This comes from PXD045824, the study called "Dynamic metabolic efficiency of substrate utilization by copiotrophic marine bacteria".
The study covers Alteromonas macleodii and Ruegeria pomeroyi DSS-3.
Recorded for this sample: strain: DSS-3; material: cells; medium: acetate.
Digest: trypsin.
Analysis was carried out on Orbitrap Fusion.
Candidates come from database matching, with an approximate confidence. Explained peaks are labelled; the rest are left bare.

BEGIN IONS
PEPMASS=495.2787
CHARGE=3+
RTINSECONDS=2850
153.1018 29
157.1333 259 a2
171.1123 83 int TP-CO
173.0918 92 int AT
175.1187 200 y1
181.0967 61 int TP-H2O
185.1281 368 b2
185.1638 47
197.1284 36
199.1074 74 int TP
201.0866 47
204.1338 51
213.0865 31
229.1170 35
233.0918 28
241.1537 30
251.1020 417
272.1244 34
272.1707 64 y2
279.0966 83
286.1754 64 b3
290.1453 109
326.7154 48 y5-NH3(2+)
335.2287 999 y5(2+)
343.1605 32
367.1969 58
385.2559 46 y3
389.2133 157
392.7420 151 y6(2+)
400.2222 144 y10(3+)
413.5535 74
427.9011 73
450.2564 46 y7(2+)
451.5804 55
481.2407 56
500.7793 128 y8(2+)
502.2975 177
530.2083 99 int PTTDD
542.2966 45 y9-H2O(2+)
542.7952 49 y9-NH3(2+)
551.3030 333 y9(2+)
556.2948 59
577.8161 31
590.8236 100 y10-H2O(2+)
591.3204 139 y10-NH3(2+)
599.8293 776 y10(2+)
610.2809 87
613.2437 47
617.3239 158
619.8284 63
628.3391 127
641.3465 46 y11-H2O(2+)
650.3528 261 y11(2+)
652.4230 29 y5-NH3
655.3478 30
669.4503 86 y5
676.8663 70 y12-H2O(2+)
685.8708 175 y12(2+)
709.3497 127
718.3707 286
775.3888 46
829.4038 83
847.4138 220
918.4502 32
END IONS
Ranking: {"LATPTTDDKRLPR": 0.99}
Modified residues: none; Formula: C63H110N20O21; Calculated monoisotopic mass: 1482.8154 Da; Mass error: -0.8 ppm; Backbone bonds with an ion: 11 of 12; Protein: Tryptophan synthase alpha chain (trpA, Q5LV87); Protein's organism: Ruegeria pomeroyi; Measured neutral mass: 1482.814 Da
Likely also present: DYVENYGK (2+, m/z 494.22): 204.1338 -> y2; 279.0966 -> b2; 367.1969 -> y3; 481.2407 -> y4; 610.2809 -> y5; 709.3497 -> y6